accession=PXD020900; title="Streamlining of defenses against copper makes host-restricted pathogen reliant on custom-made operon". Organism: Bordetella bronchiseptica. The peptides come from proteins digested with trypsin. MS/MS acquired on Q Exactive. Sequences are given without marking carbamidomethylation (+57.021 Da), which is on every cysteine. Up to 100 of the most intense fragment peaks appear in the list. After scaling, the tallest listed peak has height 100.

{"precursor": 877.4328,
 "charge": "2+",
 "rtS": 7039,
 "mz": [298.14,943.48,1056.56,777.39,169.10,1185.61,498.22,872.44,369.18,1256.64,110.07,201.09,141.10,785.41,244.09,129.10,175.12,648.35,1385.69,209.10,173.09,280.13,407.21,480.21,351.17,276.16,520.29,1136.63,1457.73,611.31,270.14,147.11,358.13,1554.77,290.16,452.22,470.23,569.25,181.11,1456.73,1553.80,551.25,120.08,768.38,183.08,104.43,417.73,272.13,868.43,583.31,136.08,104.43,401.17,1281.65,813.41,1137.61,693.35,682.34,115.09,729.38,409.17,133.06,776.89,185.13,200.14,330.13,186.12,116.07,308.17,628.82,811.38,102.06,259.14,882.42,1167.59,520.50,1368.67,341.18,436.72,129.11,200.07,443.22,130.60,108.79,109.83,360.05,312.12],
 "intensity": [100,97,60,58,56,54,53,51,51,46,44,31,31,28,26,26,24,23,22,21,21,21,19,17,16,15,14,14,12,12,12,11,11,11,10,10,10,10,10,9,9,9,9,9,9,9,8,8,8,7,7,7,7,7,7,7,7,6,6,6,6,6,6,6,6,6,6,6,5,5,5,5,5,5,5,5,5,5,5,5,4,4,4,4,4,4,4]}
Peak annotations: 175.12: y1 | 276.16: y2 | 407.21: y3 | 520.29: y4 | 648.35: y5 | 785.41: y6 | 872.44: y7 | 943.48: y8 | 1056.56: y9 | 1185.61: y10 | 1256.64: y11 | 628.82: y11^2+ | 1385.69: y12 | 693.35: y12^2+ | 1456.73: y13 | 777.39: y14^2+ | 201.09: b2 | 298.14: b3 | 369.18: b4 | 498.22: b5 | 569.25: b6 | 811.38: b8 | 882.42: b9 | 259.14: y2-NH3 | 768.38: y6-NH3 | 1167.59: y10-H2O | 1368.67: y12-NH3 | 183.08: b2-H2O | 280.13: b3-H2O | 351.17: b4-H2O | 480.21: b5-H2O | 551.25: b6-H2O | 102.06: a1 | 173.09: a2 | 270.14: a3 | 341.18: a4 | 470.23: a5 | 868.43: p-H2O^2+ | 141.10: internal-AP-CO | 169.10: internal-AP | 185.13: internal-IA | 272.13: internal-AEA | 312.12: internal-EAE-H2O | 330.13: internal-EAE | 401.17: internal-AEAE | 611.31: internal-PAEAEI | 110.07: Imm-H | 1457.73: y13 M+1
Peptide matches:
1. EAPAEAEIASHQLMTR [confident, 99%]
Formula: C73H120N22O26S
Monoisotopic mass: 1752.8465 Da
Precursor mass error: +2.6 ppm
Share of listed intensity explained: 78%
Bond coverage: 14 of 15
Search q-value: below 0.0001
Observed mass: 1752.851 Da